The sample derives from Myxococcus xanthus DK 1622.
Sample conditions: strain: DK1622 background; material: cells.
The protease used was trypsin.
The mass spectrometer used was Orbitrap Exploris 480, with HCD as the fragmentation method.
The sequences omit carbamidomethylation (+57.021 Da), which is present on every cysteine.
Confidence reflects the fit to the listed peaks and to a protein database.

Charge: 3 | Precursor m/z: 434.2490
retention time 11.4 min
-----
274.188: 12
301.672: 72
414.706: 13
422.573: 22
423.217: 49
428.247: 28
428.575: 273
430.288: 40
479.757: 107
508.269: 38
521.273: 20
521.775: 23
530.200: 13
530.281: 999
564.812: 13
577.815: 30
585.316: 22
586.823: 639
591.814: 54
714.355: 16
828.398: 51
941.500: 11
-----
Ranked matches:
#1 KITINEGDRVR (prob. 99%)
Modifications: none | Elemental formula: C54H97N19O18 | Theoretical neutral mass: 1299.7259 Da | Precursor error: -0.6 ppm | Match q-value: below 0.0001 | Order not fixed by the main ion series: N5-E6, G7-D8, V10-R11
Ion assignments:
-----
274.188: 12 "y2"
301.672: 72 "y5++"
414.706: 13 "y7-NH3++"
422.573: 22 "none"
423.217: 49 "y7++"
428.247: 28 "precursor-H2O+++"
428.575: 273 "precursor-NH3+++"
430.288: 40 "y3"
479.757: 107 "y8++"
508.269: 38 "none"
521.273: 20 "y9-H2O++"
521.775: 23 "y9-H2O++ 13C"
530.200: 13 "none"
530.281: 999 "y9++"
564.812: 13 "none"
577.815: 30 "y10-H2O++"
585.316: 22 "y5-NH3"
586.823: 639 "y10++"
591.814: 54 "none"
714.355: 16 "y6-NH3"
828.398: 51 "y7-NH3"
941.500: 11 "none"
-----